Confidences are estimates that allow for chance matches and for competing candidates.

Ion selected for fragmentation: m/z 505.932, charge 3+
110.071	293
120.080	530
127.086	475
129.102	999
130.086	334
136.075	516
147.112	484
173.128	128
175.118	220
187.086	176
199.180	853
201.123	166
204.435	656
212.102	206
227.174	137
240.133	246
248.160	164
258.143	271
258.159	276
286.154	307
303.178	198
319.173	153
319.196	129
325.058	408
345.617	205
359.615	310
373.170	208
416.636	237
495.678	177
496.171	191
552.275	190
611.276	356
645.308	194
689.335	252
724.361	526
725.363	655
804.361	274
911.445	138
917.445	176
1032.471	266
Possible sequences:
1. LLGSLDIDHNQYK | almost certain
Modifications: none
Formula: C67H106N18O22
Theoretical neutral mass: 1514.7729 Da
Residues the ladder does not order: G3-L5, N10-Y12
Assigned peaks: 147.11 (y1) | 552.28 (y4) | 689.34 (y5) | 804.36 (y6) | 917.45 (y7) | 1032.47 (y8) | 645.31 (y11++) | 227.17 (b2) | 129.10 (y1-H2O) | 130.09 (y1-NH3) | 199.18 (a2) | 240.13 (int. LGS-H2O) | 258.14 (int. LGS) | 373.17 (int. GSLD) | 110.07 (H immonium) | 136.08 (Y immonium)

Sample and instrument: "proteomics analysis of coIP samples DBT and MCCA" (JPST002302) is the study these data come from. The sample under study is from Mus musculus. Recorded for this sample: treatment: anti-MCCA antibody pull-down. Proteolysis was carried out with trypsin. Peptides were fragmented with HCD and the spectra were recorded on Q Exactive.